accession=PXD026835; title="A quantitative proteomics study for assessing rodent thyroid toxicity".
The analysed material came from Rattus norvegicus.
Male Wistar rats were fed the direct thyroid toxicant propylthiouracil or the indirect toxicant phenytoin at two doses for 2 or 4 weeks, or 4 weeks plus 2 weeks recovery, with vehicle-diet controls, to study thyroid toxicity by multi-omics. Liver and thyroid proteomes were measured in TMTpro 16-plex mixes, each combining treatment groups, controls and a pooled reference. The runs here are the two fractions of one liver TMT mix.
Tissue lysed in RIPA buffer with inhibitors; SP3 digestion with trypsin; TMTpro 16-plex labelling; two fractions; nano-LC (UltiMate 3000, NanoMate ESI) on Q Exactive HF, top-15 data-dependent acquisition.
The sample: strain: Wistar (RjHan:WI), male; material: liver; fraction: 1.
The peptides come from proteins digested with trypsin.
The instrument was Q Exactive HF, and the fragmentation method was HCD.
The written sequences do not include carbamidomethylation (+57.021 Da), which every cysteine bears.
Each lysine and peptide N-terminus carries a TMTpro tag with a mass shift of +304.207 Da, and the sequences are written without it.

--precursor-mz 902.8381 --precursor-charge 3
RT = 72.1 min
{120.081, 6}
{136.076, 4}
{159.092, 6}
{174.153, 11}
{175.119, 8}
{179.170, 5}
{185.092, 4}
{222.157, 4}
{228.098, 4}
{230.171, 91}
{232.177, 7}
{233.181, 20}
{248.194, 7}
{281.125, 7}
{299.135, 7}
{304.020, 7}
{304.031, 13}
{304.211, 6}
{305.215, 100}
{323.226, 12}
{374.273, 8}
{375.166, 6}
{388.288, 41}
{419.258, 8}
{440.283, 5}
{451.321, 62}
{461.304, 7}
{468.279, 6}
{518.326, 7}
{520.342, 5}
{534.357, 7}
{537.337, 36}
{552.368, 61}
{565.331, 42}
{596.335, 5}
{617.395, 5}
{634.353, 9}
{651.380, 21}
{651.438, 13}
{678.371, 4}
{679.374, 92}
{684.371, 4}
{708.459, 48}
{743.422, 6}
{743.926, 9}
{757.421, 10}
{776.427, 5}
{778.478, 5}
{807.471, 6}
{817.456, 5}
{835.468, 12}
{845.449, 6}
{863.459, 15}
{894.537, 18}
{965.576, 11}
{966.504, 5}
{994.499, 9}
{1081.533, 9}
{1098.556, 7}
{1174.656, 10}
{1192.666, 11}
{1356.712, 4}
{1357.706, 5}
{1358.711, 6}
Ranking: {"PYNPSMSKP[Oxidation]DAWGVTK": "50%", "PYNPSM[Oxidation]SKPDAWGVTK": "40%"}
The fragments leave the site open.
Marked peaks, assuming the first: 136.076: imm Y, 159.092: imm W, 185.092: internal PS, 281.125: internal NPS-H2O, 299.135: internal NPS, 305.215: tag ion, 374.273: a1, 375.166: internal YNP, 451.321: y1, 520.342: internal SK, 534.357: y2-H2O, 537.337: a2, 552.368: y2, 565.331: b2, 651.380: a3, 651.438: y3, 679.374: b3, 708.459: y4, 757.421: b8^2, 776.427: b4, 835.468: a5, 845.449: b5-H2O, 863.459: b5, 894.537: y5, 965.576: y6, 966.504: a6, 994.499: b6, 1081.533: b7